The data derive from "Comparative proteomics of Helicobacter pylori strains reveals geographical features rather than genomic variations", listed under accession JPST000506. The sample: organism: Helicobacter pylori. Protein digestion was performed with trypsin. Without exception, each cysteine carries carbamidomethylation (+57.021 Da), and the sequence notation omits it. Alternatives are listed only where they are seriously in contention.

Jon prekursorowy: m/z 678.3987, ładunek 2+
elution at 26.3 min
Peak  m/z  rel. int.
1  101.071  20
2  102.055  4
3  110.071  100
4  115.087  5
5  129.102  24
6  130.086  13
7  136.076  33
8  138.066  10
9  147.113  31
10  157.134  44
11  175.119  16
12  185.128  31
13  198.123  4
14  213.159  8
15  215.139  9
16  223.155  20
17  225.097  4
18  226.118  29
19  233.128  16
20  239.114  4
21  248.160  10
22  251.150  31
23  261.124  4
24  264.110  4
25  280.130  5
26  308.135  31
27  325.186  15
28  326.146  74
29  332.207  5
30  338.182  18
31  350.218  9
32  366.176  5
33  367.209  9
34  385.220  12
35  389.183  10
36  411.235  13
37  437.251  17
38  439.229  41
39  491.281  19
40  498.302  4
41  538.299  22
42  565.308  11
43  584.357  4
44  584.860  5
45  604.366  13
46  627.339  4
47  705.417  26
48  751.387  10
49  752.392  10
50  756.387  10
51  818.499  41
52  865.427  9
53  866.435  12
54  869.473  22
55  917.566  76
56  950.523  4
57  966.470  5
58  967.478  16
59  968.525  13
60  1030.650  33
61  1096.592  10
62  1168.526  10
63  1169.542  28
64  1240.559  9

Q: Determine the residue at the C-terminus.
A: K, that is, lysine.

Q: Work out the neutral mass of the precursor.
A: The neutral mass is 1354.783 Da, from (m/z − 1.00728) × 2.

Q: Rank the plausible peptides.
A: TSHLVITIGSSIK (confident)

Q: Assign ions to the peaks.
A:
mz,ion
147.113,y1+
491.281,y5+
604.366,y6+
705.417,y7+
818.499,y8+
917.566,y9+
1030.650,y10+
584.357,y11++
326.146,b3+
439.229,b4+
538.299,b5+
1096.592,b11+
129.102,y1-H2O+
130.086,y1-NH3+
308.135,b3-H2O+
411.235,a4+
213.159,int. LV
215.139,int. IT
223.155,int. HL-CO
225.097,int. SH
251.150,int. HL
338.182,int. SHL
350.218,int. HLV
437.251,int. SHLV
110.071,immonium H
584.860,y11++ 13C
Probable second peptide in the scan: YPQVLEEIHTK, charge 2, m/z 678.86; its peaks: y2+ 248.160, b2+ 261.124, y3+ 385.220, b3+ 389.183, y4+ 498.302, y6+ 756.387, y7+ 869.473